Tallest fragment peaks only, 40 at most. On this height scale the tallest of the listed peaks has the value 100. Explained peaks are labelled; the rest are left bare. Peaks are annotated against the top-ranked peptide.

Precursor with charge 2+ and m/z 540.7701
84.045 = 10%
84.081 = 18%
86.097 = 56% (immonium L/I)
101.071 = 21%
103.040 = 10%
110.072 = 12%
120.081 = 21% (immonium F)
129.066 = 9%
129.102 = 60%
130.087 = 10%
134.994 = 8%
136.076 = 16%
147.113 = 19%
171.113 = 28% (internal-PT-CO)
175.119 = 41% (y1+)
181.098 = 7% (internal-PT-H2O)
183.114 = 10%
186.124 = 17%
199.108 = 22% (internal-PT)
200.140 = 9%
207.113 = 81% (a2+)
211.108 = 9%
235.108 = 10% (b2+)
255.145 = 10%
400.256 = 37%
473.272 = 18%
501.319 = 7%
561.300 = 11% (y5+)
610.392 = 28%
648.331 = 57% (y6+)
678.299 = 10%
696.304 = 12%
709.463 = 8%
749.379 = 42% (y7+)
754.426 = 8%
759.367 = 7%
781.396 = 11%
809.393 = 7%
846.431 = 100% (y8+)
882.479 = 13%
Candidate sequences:
1. SFPTSSAIDR | confident
Modified residues: none; Chemical formula: C46H73N13O17; Explained intensity: 53%; Backbone bonds with an ion: 5 of 9; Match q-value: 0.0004; Species: Saccharomyces cerevisiae; Precursor neutral mass: 1079.526 Da; Order not shown by the fragments: S1-F2, S6-D9

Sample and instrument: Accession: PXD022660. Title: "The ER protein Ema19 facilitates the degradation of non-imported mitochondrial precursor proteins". The study's record names Chlamydomonas reinhardtii and Saccharomyces cerevisiae. Yeast grown in full glucose medium, glass-bead lysis, GFP-Trap pull-down, on-bead trypsin digest, C18 stage tips; 30 cm C18 column, 90 min gradient, Q Exactive HF, data-dependent top15 HCD. Sample details: material: cell lysate; medium: full medium with 2% glucose; extract: GFP-Trap co-immunoprecipitation, on-bead tryptic digest. Proteins were digested with trypsin. The mass spectrometer used for acquisition was Q Exactive HF. Where isotope peaks gave a fragment's charge, it was converted to its singly charged m/z.